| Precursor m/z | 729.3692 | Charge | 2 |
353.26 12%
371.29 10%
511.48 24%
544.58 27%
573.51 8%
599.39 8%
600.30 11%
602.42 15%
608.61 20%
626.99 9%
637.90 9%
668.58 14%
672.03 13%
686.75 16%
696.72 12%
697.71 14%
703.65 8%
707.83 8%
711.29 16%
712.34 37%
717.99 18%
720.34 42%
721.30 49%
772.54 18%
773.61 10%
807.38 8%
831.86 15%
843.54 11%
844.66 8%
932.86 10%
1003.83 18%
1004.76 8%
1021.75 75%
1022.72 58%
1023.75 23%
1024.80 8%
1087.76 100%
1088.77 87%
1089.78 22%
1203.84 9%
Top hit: ELQPFADFTYVK
Confidence in the match: very likely, 90%
Mass error: +0.0 ppm; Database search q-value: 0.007; Order not shown by the fragments: E1-L2, P4-F5, D7-K12
Interpreted peaks: b3-H2O = 353.26 | b3 = 371.29 | y9^2 = 544.58 | y10^2 = 608.61 | b6-H2O = 668.58 | prec-H2O^2 = 720.34 | y6 = 772.54 | y6 13C = 773.61 | y7 = 843.54 | y7 13C = 844.66 | y9 = 1087.76 | y9 13C = 1088.77

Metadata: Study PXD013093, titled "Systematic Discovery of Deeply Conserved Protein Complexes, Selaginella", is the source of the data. This sample is of Selaginella moellendorffii origin. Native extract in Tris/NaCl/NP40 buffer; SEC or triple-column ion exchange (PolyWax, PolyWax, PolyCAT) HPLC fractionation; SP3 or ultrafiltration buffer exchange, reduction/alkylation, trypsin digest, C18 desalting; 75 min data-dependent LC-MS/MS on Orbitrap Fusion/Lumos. Sample details: run type: fraction series; material: green tissue; extract: native protein extract, size exclusion chromatography; fraction: SEC fraction 06. Proteins were proteolysed with trypsin. The data come from Orbitrap Fusion Lumos. Expect fragment mass errors of up to 0.5 m/z.